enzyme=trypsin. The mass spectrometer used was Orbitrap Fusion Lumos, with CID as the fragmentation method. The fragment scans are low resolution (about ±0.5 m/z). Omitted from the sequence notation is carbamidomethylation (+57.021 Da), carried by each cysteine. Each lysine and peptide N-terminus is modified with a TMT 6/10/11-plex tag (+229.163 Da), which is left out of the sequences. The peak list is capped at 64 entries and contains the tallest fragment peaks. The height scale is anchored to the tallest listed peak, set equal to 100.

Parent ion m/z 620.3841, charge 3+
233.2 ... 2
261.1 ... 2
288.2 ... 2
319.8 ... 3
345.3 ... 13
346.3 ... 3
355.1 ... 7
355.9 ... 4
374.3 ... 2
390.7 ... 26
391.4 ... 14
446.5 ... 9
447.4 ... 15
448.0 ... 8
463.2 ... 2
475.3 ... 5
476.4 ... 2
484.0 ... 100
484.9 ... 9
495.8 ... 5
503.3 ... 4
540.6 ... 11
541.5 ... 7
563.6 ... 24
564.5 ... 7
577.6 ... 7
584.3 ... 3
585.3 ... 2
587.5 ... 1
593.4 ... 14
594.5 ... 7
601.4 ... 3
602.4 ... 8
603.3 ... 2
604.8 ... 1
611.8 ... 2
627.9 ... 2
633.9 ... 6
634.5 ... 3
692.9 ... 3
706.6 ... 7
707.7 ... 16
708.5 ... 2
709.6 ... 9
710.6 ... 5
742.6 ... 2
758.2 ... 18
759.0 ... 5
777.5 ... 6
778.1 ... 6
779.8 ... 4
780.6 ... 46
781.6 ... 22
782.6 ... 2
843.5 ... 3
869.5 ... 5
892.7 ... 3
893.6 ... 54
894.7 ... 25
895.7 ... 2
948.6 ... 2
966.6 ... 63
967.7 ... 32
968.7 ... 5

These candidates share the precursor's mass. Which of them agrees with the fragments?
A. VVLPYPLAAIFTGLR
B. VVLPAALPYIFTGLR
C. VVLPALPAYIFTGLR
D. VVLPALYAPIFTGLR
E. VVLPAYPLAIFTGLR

B
Matched ions (b and y): 8 for A, 14 for B, 9 for C, 8 for D and 9 for E.

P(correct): 0.99
Fragment annotation:
y2: 288.2
y3: 345.3
y4: 446.5
b7(2+): 447.4
y8(2+): 484.0
y9(2+): 540.6
b9(2+): 577.6
y5: 593.4
y5 M+1: 594.5
y11-H2O(2+): 602.4
b11(2+) or y13-H2O(2+): 707.7
b5: 709.6
b5 M+1: 710.6
b12(2+): 758.2
b13-H2O(2+): 777.5
b6: 780.6
b6 M+1: 781.6
y7: 869.5
b7: 893.6
b7 M+1: 894.7
y8: 966.6
y8 M+1: 967.7